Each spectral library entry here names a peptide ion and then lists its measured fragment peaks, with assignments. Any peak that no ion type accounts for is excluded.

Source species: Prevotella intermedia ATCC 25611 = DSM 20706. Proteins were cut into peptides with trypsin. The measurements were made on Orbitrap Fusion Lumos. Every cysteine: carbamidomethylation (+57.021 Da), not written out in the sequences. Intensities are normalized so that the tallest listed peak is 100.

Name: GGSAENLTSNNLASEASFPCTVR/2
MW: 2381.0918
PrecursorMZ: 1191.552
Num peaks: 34
175.118 13 y1
228.133 4 internal NL
255.108 5 b4-H2O
274.187 5 y2
315.129 4 internal AEN
375.234 5 y3
384.151 5 b5-H2O
402.163 5 b5
499.178 11 b6-NH3
516.204 4 b6
612.263 12 b7-NH3
615.292 11 y5-NH3
629.289 13 b7
632.318 100 y5
712.324 4 b8-H2O
713.313 8 b8-NH3
730.336 4 b8
779.386 27 y6
866.418 29 y7
937.455 34 y8
1028.426 4 b11-NH3
1066.498 17 y9
1141.513 4 b12-NH3
1153.530 56 y10
1224.567 62 y11
1337.651 26 y12
1451.694 18 y13
1565.736 18 y14
1635.744 7 y15-NH3
1652.768 42 y15
1736.803 5 y16-NH3
1753.816 40 y16
1866.904 8 y17
1980.948 4 y18
Assignment confidence: 99%

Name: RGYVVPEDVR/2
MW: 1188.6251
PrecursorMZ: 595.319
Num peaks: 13
136.075 6 imm Y
157.108 3 y1-H2O
175.119 12 y1
257.161 3 y2-NH3
274.187 100 y2
389.215 4 y3
575.330 7 b5
586.807 10 p-NH3²⁺
615.310 2 y5
801.425 4 b7
899.426 8 b8-NH3
916.452 91 b8
1033.532 4 y9
Assignment confidence: 99%

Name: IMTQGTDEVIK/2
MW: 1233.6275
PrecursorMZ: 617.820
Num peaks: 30
86.096 18 imm L/I
104.053 6 imm M
129.102 6 y1-H2O
130.086 5 y1-NH3
147.113 14 y1
205.101 4 internal MT-CO
212.103 4 internal TQ-H2O
217.137 98 a2
230.114 17 internal TQ
233.096 7 internal MT
245.132 35 b2
260.197 12 y2
346.180 7 b3
359.266 7 y3
436.230 7 y8-H2O²⁺
486.754 7 y9-H2O²⁺
487.250 6 y9-NH3²⁺
488.309 11 y4
495.760 6 y9²⁺
552.275 17 y10-H2O²⁺
603.336 6 y5
608.817 9 p-H2O²⁺
704.384 9 y6
761.405 83 y7
871.453 7 y8-H2O
872.438 24 y8-NH3
889.463 19 y8
972.500 5 y9-H2O
990.511 100 y9
1121.551 19 y10
Assignment confidence: 99%